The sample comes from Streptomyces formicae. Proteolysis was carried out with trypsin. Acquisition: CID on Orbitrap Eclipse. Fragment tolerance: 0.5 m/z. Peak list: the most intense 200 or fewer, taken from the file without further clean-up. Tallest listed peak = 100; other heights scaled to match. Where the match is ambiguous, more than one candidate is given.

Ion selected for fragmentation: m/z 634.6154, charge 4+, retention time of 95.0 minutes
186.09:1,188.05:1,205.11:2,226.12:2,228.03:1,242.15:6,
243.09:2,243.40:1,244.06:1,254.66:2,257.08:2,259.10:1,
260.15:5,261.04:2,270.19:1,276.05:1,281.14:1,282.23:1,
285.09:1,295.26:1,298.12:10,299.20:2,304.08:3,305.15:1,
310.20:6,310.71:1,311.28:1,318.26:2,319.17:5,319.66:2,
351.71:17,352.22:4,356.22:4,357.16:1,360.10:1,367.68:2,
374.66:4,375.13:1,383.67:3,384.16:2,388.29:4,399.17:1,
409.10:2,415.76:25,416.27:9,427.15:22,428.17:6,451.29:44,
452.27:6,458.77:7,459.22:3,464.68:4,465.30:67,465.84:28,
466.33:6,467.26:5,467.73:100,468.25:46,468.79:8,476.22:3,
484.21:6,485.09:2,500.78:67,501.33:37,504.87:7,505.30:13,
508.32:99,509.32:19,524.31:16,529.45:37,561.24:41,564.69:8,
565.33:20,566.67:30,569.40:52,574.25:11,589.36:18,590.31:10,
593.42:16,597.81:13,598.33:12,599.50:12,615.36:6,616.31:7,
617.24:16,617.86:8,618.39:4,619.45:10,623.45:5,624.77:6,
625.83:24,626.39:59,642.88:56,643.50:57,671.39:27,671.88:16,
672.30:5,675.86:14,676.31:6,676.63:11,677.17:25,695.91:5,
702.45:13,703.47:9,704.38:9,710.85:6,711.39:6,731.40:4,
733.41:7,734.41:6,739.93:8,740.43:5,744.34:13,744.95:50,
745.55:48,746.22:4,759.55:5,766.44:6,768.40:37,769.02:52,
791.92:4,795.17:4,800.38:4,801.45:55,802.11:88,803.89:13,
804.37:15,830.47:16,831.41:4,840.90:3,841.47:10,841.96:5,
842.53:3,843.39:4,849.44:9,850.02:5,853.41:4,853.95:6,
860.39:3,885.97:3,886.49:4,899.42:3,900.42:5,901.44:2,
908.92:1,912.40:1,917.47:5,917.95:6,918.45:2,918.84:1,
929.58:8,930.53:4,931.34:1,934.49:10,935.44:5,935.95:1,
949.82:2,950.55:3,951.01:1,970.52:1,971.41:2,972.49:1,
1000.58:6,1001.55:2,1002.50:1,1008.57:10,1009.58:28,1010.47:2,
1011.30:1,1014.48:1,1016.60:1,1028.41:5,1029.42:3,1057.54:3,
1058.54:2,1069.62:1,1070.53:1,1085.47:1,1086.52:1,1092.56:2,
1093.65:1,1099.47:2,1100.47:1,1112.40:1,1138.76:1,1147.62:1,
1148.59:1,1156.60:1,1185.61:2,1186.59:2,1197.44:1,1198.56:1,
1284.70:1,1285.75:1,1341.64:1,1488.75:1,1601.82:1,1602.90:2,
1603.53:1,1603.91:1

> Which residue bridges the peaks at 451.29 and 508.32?
Delta = 57.03; match: glycine (G) (residue mass 57.02).

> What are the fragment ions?
451.29 y1 | 508.32 y2 | 766.44 y4 | 934.49 y6 | 467.73 y6++ | 524.31 y7++ | 597.81 y8++ | 626.39 y9++ | 675.86 y10++ | 739.93 y11++ | 768.40 y12++ | 804.37 y13++ | 476.22 b2 | 589.36 b3 | 702.45 b4 | 351.71 b4++ | 830.47 b5 | 415.76 b5++ | 929.58 b6 | 465.30 b6++ | 1000.58 b7 | 1057.54 b8 | 529.45 b8++ | 1185.61 b9 | 593.42 b9++ | 642.88 b10++ | 671.39 b11++ | 744.95 b12++ | 801.45 b13++ | 850.02 b14++ | 619.45 y3-H2O | 561.24 a3 | 452.27 y1 isotope | 509.32 y2 isotope | 831.41 b5 isotope | 930.53 b6 isotope | 935.44 y6 isotope | 1001.55 b7 isotope | 1058.54 b8 isotope | 1186.59 b9 isotope

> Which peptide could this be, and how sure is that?
[TMTpro]-GNILQVAGQVGFLPAEEGK[TMTpro] (confidence 99%)

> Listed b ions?
b2, b3, b4, b5, b6, b7, b8, b9, b10, b11, b12, b13 and b14.

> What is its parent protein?
Bona fide RidA/YjgF/TdcF/RutC subgroup (KY5_5130, A0A291QF16), residues 26 to 44.

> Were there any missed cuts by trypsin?
No missed cleavages.